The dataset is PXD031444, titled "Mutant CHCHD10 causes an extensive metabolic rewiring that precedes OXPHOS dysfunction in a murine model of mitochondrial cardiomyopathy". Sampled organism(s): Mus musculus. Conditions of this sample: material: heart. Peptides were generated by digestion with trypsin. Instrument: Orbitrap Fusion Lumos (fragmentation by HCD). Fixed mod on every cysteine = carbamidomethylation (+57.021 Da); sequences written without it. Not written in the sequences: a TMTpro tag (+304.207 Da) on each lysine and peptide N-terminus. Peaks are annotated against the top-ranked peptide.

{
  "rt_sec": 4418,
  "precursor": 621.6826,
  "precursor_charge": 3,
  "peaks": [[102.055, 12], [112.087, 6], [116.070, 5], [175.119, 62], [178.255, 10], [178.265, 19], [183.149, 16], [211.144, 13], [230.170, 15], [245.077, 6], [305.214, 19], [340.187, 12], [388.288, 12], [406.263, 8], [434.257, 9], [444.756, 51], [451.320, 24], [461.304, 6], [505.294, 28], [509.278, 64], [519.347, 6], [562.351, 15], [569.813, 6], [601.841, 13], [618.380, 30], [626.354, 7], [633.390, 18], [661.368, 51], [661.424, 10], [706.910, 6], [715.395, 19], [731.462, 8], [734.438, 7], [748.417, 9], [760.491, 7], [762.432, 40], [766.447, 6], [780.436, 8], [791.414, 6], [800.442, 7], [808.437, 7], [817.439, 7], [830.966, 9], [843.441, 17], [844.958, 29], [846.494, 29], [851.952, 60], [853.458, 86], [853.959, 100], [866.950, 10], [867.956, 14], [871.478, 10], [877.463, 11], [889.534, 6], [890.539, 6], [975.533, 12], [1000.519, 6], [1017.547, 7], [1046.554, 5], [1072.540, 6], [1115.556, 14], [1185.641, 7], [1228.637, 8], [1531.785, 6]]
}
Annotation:
y1	175.119
y5	661.368
y7 2+	444.756
y8	1017.547
y8 2+	509.278
y12 2+	715.395
b1	434.257
b2	505.294
b3	618.380
b4	731.462
b5	846.494
b6	975.533
b8 2+	601.841
b10 2+	706.910
b11 2+	780.436
b12 2+	844.958
y6-NH3	800.442
y7-NH3	871.478
y8-NH3	1000.519
y9-NH3	1115.556
y10-NH3	1228.637
b8-NH3	1185.641
a1	406.263
internal PL-CO	183.149
internal PL	211.144
internal DE	245.077
imm E	102.055
imm R-NH3	112.087
whole tag	305.214
Best match: EALLDEARPLFER
Certainty: near certain
Error: +2.0 ppm
Intensity explained: 49%
Measured neutral mass: 1862.026 Da
Order not shown by the fragments: A7-R8, P9-L10